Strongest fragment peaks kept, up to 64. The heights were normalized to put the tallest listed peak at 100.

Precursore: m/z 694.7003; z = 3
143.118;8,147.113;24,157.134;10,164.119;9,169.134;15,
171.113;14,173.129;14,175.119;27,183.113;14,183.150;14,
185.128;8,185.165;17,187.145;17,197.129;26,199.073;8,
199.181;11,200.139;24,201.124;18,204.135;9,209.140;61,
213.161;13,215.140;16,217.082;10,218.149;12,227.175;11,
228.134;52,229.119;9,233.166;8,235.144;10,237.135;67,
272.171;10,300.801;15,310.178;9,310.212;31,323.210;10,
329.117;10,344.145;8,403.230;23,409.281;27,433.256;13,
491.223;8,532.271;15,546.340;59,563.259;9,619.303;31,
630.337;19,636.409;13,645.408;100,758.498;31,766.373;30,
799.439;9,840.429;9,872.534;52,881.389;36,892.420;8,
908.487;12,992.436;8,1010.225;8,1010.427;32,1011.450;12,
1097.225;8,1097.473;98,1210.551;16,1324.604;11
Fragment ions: y(1) +K = 147.113; y(2) +A = 218.149; y(4) +NA = 403.230; y(5) +E = 532.271; y(6) +S = 619.303; y(7) +F = 766.373; y(10) +SED = 1097.473; y(11) +I = 1210.551; y(12) +N = 1324.604; b(2) +HV = 237.135; b(4) +PV = 433.256; b(5) +L = 546.340; b(6) +V = 645.408; b(6)^2 = 323.210; b(7) +L = 758.498; b(8) +N = 872.534; b(15)^2 = 840.429; y(2)-18 = 200.139; y(2)-17 = 201.124; y(9)-18 = 992.436; a(2) = 209.140; internal-VP-28 = 169.134; internal-VL-28 = 185.165; internal-VP = 197.129; internal-SE-18 = 199.073; internal-VL = 213.161; internal-SE = 217.082; internal-LN = 228.134; internal-PVL = 310.212; internal-VPVL = 409.281; internal-PVLVLN = 636.409
Assignment: HVPVLVLNISEDFSENAAK 99%
Chemical formula: C93H148N24O30 | Monoisotopic mass: 2081.0793 Da | Mass error: -0.1 ppm | Intensity explained: 69% | Backbone bonds with an ion: 13 of 18 | Taxon: Rattus norvegicus | Residues the ladder does not order: H1-V2, P3-V4, S10-D12, N16-A17

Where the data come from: The biological source of the sample is Rattus norvegicus. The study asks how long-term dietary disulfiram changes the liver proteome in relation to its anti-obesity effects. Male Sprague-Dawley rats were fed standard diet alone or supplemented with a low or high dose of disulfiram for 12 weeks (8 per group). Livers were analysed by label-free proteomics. Conditions of this sample: strain: Sprague-Dawley; material: liver; treatment: disulfiram; dose: 100 mg/kg body weight; medium: standard diet; time: 12 weeks. Protein digestion was performed with trypsin. The mass spectrometer used was Q Exactive, with HCD as the fragmentation method.